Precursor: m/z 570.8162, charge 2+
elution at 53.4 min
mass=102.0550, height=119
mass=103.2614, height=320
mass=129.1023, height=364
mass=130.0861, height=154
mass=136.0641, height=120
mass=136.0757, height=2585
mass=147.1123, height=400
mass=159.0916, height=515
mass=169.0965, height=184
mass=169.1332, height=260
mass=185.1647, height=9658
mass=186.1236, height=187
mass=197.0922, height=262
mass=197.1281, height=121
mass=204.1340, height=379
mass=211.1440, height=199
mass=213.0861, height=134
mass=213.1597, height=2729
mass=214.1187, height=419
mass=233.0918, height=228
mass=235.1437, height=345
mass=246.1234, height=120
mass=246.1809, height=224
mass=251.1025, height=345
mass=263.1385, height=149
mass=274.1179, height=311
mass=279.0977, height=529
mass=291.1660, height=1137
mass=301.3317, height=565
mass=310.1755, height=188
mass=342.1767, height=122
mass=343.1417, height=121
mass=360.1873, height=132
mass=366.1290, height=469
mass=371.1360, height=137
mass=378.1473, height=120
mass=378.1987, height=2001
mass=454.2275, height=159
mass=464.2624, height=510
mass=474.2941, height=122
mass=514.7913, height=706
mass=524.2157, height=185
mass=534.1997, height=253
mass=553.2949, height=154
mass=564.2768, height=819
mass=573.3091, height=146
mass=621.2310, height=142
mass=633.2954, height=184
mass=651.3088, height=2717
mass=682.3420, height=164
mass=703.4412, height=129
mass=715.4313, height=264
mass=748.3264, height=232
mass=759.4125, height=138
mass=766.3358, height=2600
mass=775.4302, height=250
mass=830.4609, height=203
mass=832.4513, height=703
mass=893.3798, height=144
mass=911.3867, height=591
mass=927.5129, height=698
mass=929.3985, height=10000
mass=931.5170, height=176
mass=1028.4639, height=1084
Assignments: {"102.06": "immonium E", "129.10": "y_1-H2O", "130.09": "y_1-NH3", "147.11": "y_1", "186.12": "a_2", "197.09": "b_2-NH3", "214.12": "b_2", "246.18": "y_2", "464.26": "y_8^2+", "474.29": "y_4", "715.43": "y_6", "830.46": "y_7", "927.51": "y_8"}
Possible identities:
* VNPDLQVEVK (confidence 0.90)
Formula: C50H85N13O17 | Theoretical neutral mass: 1139.6186 Da | Mass error: -0.7 ppm | Cleavages seen: 6 of 9 | Protein: Zinc finger RNA-binding protein (Zfr, O88532) | Position in protein: 614-623 | Organism: Mus musculus | Measured neutral mass: 1139.618 Da

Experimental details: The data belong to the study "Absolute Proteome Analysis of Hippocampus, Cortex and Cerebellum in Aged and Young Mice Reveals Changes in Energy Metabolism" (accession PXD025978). The specimen is from Mus musculus. Sample conditions: strain: C57BL/10J; extract: SDS lysate, MED FASP LysC and trypsin digest. Enzyme: trypsin. Instrument: Q Exactive HF, HCD.